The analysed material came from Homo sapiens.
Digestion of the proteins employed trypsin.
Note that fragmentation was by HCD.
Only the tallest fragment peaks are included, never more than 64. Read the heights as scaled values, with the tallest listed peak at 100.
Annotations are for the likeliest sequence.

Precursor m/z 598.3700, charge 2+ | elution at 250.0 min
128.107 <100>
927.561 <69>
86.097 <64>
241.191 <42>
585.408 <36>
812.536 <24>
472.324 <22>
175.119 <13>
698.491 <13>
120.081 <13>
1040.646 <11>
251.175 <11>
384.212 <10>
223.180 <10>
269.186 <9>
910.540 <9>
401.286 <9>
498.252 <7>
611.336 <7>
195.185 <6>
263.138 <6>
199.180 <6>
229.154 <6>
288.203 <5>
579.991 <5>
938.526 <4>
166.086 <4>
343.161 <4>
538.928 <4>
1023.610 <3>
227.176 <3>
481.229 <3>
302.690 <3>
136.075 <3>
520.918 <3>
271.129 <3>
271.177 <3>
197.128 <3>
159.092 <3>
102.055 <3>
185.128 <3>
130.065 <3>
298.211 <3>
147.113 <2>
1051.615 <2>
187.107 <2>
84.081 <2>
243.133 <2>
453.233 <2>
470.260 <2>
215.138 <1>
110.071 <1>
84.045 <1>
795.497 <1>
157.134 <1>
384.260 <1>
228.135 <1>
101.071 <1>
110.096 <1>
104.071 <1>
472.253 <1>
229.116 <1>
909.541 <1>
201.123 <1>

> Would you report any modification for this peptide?
Yes. To report: acetylation on the N-terminus.

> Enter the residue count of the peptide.
It has 10 residues.

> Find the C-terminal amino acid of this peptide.
R, arginine.

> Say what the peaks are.
175.119  y_1 +R
288.203  y_2 +I
401.286  y_3 +L
472.324  y_4 +A
585.408  y_5 +L
698.491  y_6 +L
812.536  y_7 +N
927.561  y_8 +D
1040.646  y_9 +L
269.186  b_2 +[Acetyl]-LL
384.212  b_3 +D
498.252  b_4 +N
611.336  b_5 +L
271.177  y_2-NH3
384.260  y_3-NH3
910.540  y_8-NH3
1023.610  y_9-NH3
251.175  b_2-H2O
481.229  b_4-NH3
128.107  a_1
241.191  a_2
470.260  a_4
157.134  internal LA-CO
185.128  internal LA
199.180  internal LL-CO
201.123  internal LD-CO
227.176  internal LL
228.135  internal NL
229.116  internal LD
298.211  internal LLA
343.161  internal LDN
86.097  immonium L/I

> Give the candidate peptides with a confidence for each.
[Acetyl]-LLDNLLALIR
Est. probability: 99%
Other contenders: -

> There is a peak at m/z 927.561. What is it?
For m/z 927.561, the assignment is y_8: the last 8 residues (DNLLALIR), charge 1+.

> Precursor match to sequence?
The mass error is -6.8 ppm, as the calculated m/z is 598.3741.

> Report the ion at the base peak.
The peak at m/z 128.107 comes from a_1, that is, the first residue (L), charge 1+, minus CO.

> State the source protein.
Exportin-5 (XPO5, Q9HAV4), residues 772 to 781.